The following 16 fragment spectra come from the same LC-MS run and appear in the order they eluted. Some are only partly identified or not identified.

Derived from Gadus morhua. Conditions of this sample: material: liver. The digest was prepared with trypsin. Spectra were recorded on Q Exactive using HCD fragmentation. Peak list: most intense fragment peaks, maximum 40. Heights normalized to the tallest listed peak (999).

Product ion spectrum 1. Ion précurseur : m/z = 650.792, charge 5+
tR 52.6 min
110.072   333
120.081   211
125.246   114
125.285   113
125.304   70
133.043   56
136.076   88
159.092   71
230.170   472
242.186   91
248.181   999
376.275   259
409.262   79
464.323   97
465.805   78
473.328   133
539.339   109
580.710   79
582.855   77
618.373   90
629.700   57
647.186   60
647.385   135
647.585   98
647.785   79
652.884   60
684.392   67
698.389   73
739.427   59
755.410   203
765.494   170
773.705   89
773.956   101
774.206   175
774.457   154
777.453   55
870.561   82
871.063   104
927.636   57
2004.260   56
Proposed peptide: [TMT6plex]-TK[TMT6plex]ELFSAC[Carbamidomethyl]NPIMNK[TMT6plex]PK[TMT6plex]PK[TMT6plex] picked at isotope +1 - high
Labelled peaks:
mz,ion
376.28,y1
473.33,y2
927.64,y4
464.32,y4^2
765.49,y7^2
870.56,y9^2
580.71,y9^3
409.26,b3^2
465.81,b4^2
539.34,b5^2
582.86,b6^2
618.37,b7^2
698.39,b8^2
755.41,b9^2
647.19,prec-NH3^5
120.08,Imm-F
133.04,Imm-C(cam)
230.17,tag ion
647.39,prec-NH3^5 13C
647.59,prec-NH3^5 13C2
647.79,prec-NH3^5 13C3
871.06,y9^2 13C

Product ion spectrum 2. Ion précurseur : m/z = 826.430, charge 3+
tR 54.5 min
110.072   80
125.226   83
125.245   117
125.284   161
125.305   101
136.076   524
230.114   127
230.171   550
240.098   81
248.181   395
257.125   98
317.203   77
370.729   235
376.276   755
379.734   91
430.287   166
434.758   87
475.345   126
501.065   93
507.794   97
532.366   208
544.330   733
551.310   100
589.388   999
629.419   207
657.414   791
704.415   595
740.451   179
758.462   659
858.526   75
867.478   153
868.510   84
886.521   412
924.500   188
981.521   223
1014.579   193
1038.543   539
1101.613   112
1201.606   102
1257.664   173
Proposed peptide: [TMT6plex]-SINITQQSSSYGGGYDGGVK[TMT6plex] picked at isotope +1 - high
Labelled peaks:
mz,ion
376.28,y1
475.35,y2
532.37,y3
589.39,y4
704.42,y5
867.48,y6
924.50,y7
981.52,y8
1038.54,y9
1201.61,y10
317.20,b1
430.29,b2
544.33,b3
657.41,b4
758.46,b5
886.52,b6
1014.58,b7
1101.61,b8
740.45,b5-H2O
868.51,b6-H2O
1257.66,b10-H2O
629.42,a4
858.53,a6
230.11,int(TQ)
257.13,int(QQ)
136.08,Imm-Y
230.17,tag ion

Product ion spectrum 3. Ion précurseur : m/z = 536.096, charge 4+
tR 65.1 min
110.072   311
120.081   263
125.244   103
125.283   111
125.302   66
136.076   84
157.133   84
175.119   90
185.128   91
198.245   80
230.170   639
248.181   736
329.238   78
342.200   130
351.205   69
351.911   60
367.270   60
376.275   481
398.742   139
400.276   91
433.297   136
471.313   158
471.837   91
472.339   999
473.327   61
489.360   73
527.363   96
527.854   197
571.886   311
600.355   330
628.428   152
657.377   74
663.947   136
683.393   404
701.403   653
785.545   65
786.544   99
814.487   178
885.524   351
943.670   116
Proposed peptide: [TMT6plex]-VAAETLALAQPLK[TMT6plex]K[TMT6plex] picked at isotope +1 - high
Labelled peaks:
mz,ion
376.28,y1
367.27,y2^2
943.67,y4
472.34,y4^2
571.89,y6^2
628.43,y7^2
663.95,y8^2
329.24,b1
400.28,b2
471.31,b3
600.36,b4
701.40,b5
814.49,b6
885.52,b7
527.85,y5-NH3^2
683.39,b5-H2O
157.13,int(LA-CO)
185.13,int(LA)
230.17,tag ion

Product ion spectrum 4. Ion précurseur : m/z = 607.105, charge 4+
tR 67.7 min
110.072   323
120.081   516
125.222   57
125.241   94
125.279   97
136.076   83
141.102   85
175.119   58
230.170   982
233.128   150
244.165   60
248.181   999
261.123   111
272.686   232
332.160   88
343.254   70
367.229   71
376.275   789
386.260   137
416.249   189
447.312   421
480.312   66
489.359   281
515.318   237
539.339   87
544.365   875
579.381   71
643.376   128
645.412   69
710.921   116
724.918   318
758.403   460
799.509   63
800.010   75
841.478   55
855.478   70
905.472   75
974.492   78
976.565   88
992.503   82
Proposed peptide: [TMT6plex]-WVQDFSVK[TMT6plex]PYATPAK[TMT6plex] picked at isotope +1 - high
Labelled peaks:
mz,ion
376.28,y1
447.31,y2
544.37,y3
272.69,y3^2
645.41,y4
976.57,y7
416.25,b1
515.32,b2
643.38,b3
758.40,b4
905.47,b5
992.50,b6
724.92,b8^2
974.49,b6-H2O
233.13,int(PY-CO)
261.12,int(PY)
332.16,int(PYA)
120.08,Imm-F
136.08,Imm-Y
230.17,tag ion

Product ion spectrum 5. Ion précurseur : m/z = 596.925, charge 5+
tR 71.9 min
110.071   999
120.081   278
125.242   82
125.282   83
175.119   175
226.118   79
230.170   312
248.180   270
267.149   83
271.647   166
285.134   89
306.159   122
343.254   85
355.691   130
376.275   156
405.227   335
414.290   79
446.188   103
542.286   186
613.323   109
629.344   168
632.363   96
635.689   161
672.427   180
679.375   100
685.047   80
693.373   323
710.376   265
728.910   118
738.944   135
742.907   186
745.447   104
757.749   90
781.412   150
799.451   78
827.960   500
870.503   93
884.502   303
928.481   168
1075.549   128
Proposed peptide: [TMT6plex]-LASC[Carbamidomethyl]TLRPEQVLGLHFFAPAHVMR picked at isotope +1 - high
Labelled peaks:
mz,ion
175.12,y1
306.16,y2
405.23,y3
542.29,y4
271.65,y4^2
613.32,y5
710.38,y6
355.69,y6^2
781.41,y7
928.48,y8
1075.55,y9
343.25,b1
414.29,b2
629.34,b9^2
693.37,b10^2
742.91,b11^2
799.45,b12^2
827.96,b13^2
884.50,b14^2
635.69,b15^3
285.13,int(HF)
110.07,Imm-H
120.08,Imm-F
230.17,tag ion

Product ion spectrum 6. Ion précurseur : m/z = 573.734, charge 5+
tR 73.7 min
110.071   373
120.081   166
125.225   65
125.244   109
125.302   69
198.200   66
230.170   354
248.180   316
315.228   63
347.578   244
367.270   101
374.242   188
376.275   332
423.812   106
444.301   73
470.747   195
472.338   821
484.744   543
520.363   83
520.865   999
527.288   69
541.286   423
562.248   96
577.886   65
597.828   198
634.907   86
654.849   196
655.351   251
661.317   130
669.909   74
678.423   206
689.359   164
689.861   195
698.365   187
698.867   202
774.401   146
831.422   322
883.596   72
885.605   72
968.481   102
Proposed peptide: [TMT6plex]-DGC[Carbamidomethyl]VLGHLINSLSGGNPPIK[TMT6plex]K[TMT6plex] picked at isotope +1 - high
Labelled peaks:
mz,ion
376.28,y1
367.27,y2^2
423.81,y3^2
472.34,y4^2
315.23,y4^3
520.87,y5^2
347.58,y5^3
577.89,y6^2
634.91,y8^2
678.42,y9^2
562.25,b3
661.32,b4
774.40,b5
831.42,b6
968.48,b7
484.74,b7^2
541.29,b8^2
597.83,b9^2
654.85,b10^2
698.37,b11^2
669.91,y9-NH3^2
689.36,b11-H2O^2
110.07,Imm-H
230.17,tag ion
655.35,b10^2 13C
689.86,b11-H2O^2 13C
698.87,b11^2 13C

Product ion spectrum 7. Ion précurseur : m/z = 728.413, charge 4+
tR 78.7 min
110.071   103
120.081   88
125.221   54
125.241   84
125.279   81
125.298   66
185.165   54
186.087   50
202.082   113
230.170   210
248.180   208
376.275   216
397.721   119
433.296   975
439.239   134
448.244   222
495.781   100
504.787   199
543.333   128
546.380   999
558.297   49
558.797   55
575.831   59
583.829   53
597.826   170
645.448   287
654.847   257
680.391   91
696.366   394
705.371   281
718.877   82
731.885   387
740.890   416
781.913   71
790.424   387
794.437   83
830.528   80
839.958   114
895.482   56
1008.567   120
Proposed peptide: [TMT6plex]-EALHNTLWNTAVVISNSGQVLGK[TMT6plex] picked at isotope +1 - high
Labelled peaks:
mz,ion
376.28,y1
433.30,y2
546.38,y3
645.45,y4
830.53,y6
543.33,b3
680.39,b4
794.44,b5
397.72,b5^2
895.48,b6
448.24,b6^2
1008.57,b7
504.79,b7^2
597.83,b8^2
654.85,b9^2
705.37,b10^2
740.89,b11^2
790.42,b12^2
839.96,b13^2
439.24,b6-H2O^2
495.78,b7-H2O^2
696.37,b10-H2O^2
731.89,b11-H2O^2
781.91,b12-NH3^2
186.09,int(GQ)
202.08,int(SN)
110.07,Imm-H
230.17,tag ion

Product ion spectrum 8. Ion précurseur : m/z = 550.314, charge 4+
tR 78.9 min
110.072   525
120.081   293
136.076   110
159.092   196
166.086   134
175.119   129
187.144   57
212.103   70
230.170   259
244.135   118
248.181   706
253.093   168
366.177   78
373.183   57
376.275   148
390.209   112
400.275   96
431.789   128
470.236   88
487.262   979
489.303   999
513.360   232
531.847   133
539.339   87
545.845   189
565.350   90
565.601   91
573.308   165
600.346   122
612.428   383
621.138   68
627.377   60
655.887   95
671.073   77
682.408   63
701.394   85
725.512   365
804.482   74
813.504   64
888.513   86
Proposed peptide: [TMT6plex]-AVIVIHDIYGWTLPNTR picked at isotope +1 - high
Labelled peaks:
mz,ion
175.12,y1
390.21,y3
487.26,y4
244.14,y4^2
600.35,y5
701.39,y6
400.28,b2
513.36,b3
612.43,b4
725.51,b5
431.79,b6^2
489.30,b7^2
545.85,b8^2
627.38,b9^2
655.89,b10^2
373.18,y3-NH3
470.24,y4-NH3
212.10,int(PN)
253.09,int(HD)
366.18,int(IHD)
110.07,Imm-H
136.08,Imm-Y
159.09,Imm-W
230.17,tag ion

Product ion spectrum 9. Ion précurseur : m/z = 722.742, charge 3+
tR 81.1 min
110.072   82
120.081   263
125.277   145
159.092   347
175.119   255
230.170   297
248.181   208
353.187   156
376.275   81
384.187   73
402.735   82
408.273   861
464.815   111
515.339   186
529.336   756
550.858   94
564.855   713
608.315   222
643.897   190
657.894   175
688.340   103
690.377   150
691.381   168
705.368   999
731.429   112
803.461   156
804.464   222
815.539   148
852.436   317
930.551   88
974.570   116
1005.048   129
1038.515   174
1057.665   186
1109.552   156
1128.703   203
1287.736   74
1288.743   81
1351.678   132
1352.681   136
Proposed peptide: [TMT6plex]-K[TMT6plex]LDLEAWFPGSAAFR - medium
Labelled peaks:
mz,ion
175.12,y1
608.32,y6
705.37,y7
353.19,y7^2
852.44,y8
1038.52,y9
1109.55,y10
1351.68,y12
815.54,b3
408.27,b3^2
464.82,b4^2
1057.67,b5
529.34,b5^2
1128.70,b6
564.86,b6^2
657.89,b7^2
731.43,b8^2
688.34,y7-NH3
384.19,int(PGSAA)
120.08,Imm-F
159.09,Imm-W
230.17,tag ion
1352.68,y12 13C

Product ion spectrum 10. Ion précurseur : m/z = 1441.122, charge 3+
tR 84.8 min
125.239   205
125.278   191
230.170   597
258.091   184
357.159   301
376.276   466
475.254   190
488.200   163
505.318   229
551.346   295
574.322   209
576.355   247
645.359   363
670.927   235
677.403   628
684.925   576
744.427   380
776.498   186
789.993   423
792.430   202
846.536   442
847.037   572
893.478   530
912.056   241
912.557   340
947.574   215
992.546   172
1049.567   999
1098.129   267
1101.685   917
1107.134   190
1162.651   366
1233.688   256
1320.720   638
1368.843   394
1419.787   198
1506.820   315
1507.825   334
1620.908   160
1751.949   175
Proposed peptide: [TMT6plex]-MNVAVK[TMT6plex]PGLPILMAGSSSPC[Carbamidomethyl]VMLSVSAIGVTDTAEK[TMT6plex] picked at isotope +3 - high
Labelled peaks:
mz,ion
376.28,y1
505.32,y2
576.36,y3
677.40,y4
792.43,y5
893.48,y6
992.55,y7
1049.57,y8
1162.65,y9
1233.69,y10
1320.72,y11
1419.79,y12
1506.82,y13
475.25,b2
574.32,b3
645.36,b4
744.43,b5
1101.69,b6
551.35,b6^2
1368.84,b9
684.93,b9^2
789.99,b11^2
846.54,b12^2
912.06,b13^2
947.57,b14^2
1098.13,b18-NH3^2
258.09,int(PC[Carbamidomethyl])
357.16,int(PC[Carbamidomethyl]V)
488.20,int(PC[Carbamidomethyl]VM)
230.17,tag ion
847.04,b12^2 13C
912.56,b13^2 13C
1507.83,y13 13C

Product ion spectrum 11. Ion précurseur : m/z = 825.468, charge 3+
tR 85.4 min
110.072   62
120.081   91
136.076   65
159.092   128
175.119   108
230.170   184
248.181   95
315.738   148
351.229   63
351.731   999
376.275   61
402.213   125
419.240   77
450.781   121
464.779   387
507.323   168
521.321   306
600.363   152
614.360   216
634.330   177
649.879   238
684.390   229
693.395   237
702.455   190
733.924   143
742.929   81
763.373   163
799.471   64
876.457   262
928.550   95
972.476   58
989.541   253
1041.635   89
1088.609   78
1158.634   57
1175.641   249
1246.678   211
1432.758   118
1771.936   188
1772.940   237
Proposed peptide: [TMT6plex]-K[TMT6plex]DPELWASVLLETNPFR picked at isotope +1 - high
Labelled peaks:
mz,ion
175.12,y1
419.24,y3
634.33,y5
763.37,y6
876.46,y7
989.54,y8
1088.61,y9
1175.64,y10
1246.68,y11
1432.76,y12
1771.94,y15
702.46,b2
351.73,b2^2
928.55,b4
464.78,b4^2
1041.64,b5
521.32,b5^2
614.36,b6^2
649.88,b7^2
693.40,b8^2
742.93,b9^2
799.47,b10^2
402.21,y3-NH3
684.39,b8-H2O^2
733.92,b9-H2O^2
120.08,Imm-F
159.09,Imm-W
230.17,tag ion
1772.94,y15 13C

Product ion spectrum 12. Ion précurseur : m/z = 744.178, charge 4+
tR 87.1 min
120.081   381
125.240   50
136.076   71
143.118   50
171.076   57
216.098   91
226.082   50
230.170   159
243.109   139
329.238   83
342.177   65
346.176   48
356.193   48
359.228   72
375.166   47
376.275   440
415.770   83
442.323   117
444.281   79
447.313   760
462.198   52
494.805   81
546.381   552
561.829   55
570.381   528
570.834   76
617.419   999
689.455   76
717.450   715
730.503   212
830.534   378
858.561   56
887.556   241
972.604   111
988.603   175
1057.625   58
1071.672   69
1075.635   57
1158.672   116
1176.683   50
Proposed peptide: [TMT6plex]-VLQFLGTSTFSQYTVVNQIAVAK[TMT6plex] picked at isotope +1 - high
Labelled peaks:
mz,ion
376.28,y1
447.31,y2
546.38,y3
617.42,y4
730.50,y5
858.56,y6
972.60,y7
1071.67,y8
329.24,b1
442.32,b2
570.38,b3
717.45,b4
830.53,b5
887.56,b6
988.60,b7
1075.64,b8
1176.68,b9
1057.63,b8-H2O
1158.67,b9-H2O
689.46,a4
216.10,int(SQ)
243.11,int(NQ)
342.18,int(VNQ)
356.19,int(NQI)
120.08,Imm-F
136.08,Imm-Y
230.17,tag ion

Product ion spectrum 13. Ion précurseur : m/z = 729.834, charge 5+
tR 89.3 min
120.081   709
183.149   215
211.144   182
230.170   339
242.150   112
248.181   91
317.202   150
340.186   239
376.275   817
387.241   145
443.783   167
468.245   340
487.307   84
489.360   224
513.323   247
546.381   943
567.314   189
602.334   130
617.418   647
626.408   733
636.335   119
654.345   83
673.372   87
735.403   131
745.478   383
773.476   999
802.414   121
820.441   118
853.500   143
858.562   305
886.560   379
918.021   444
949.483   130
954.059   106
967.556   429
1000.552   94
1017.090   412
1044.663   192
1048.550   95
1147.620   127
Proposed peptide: [TMT6plex]-SPVLFIFAEK[TMT6plex]DEVVPLEQVSVLQAGLK[TMT6plex] picked at isotope +2 - high
Labelled peaks:
mz,ion
376.28,y1
489.36,y2
546.38,y3
617.42,y4
745.48,y5
858.56,y6
1044.66,y8
317.20,b1
513.32,b3
626.41,b4
773.48,b5
886.56,b6
853.50,b11^2
918.02,b12^2
967.56,b13^2
1017.09,b14^2
183.15,int(PL-CO)
211.14,int(PL)
242.15,int(LQ)
340.19,int(PLE)
468.25,int(PLEQ)
487.31,int(EK[TMT6plex])
567.31,int(PLEQV)
602.33,int(EK[TMT6plex]D)
654.35,int(PLEQVS)
673.37,int(AEK[TMT6plex]D)
120.08,Imm-F
230.17,tag ion

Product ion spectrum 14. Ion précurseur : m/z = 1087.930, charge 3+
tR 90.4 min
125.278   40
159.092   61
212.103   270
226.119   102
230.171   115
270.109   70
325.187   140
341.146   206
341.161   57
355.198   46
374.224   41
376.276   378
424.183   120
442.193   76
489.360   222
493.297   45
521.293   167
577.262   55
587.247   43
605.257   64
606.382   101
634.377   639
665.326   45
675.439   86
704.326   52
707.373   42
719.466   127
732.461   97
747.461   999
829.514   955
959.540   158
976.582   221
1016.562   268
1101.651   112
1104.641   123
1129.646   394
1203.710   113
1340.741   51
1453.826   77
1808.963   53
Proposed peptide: [TMT6plex]-GSFLIPDGIPNLPQDTYVQFPGWIK[TMT6plex] picked at isotope +1 - high
Labelled peaks:
mz,ion
376.28,y1
489.36,y2
675.44,y3
732.46,y4
829.51,y5
976.58,y6
1104.64,y7
1203.71,y8
374.22,b2
521.29,b3
634.38,b4
747.46,b5
959.54,b7
1016.56,b8
1129.65,b9
1340.74,b11
1453.83,b12
493.30,a3
606.38,a4
719.47,a5
1101.65,a9
212.10,int(PN)
226.12,int(PQ)
270.11,int(PDG)
325.19,int(IPN)
341.15,int(PQD)
341.16,int(PGW)
442.19,int(PQDT)
605.26,int(PQDTY)
665.33,int(PNLPQD)
704.33,int(PQDTYV)
159.09,Imm-W
230.17,tag ion

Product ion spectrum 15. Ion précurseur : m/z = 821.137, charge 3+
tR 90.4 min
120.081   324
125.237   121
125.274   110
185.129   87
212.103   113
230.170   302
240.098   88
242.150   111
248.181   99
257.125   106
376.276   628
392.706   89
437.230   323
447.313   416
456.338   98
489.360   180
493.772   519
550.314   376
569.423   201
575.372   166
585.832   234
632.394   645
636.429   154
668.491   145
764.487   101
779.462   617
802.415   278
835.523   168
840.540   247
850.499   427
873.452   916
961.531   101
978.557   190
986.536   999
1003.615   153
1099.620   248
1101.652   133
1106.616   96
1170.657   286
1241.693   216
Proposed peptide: [TMT6plex]-VQESEALLAALQQAFGQAK[TMT6plex] picked at isotope +1 - high
Labelled peaks:
mz,ion
376.28,y1
447.31,y2
575.37,y3
632.39,y4
779.46,y5
850.50,y6
978.56,y7
1106.62,y8
802.42,b5
873.45,b6
986.54,b7
1099.62,b8
1170.66,b9
1241.69,b10
961.53,y7-NH3
185.13,int(AL)
242.15,int(LQ)
257.13,int(QQ)
120.08,Imm-F
230.17,tag ion

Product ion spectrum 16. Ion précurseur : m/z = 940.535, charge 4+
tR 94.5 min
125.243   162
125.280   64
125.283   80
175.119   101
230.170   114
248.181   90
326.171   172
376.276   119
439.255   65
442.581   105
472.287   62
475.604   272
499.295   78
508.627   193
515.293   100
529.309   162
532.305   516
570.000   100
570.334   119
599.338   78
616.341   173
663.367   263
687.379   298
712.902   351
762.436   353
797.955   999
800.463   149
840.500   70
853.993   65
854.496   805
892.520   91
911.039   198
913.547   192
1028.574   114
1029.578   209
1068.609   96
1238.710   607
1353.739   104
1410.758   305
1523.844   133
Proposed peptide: [TMT6plex]-GGGLAHVAHPAQVVALILSDVIGDPLDLIASGPTVR picked at isotope +1 - high
Labelled peaks:
mz,ion
175.12,y1
472.29,y4
529.31,y5
616.34,y6
687.38,y7
800.46,y8
913.55,y9
1028.57,y10
1238.71,y12
1353.74,y13
1410.76,y14
892.52,b8
1029.58,b9
515.29,b9^2
599.34,b11^2
663.37,b12^2
442.58,b12^3
712.90,b13^2
475.60,b13^3
762.44,b14^2
508.63,b14^3
797.96,b15^2
532.31,b15^3
854.50,b16^2
570.00,b16^3
911.04,b17^2
1068.61,b20^2
326.17,int(DPL)
439.26,int(PLDL)
230.17,tag ion
570.33,b16^3 13C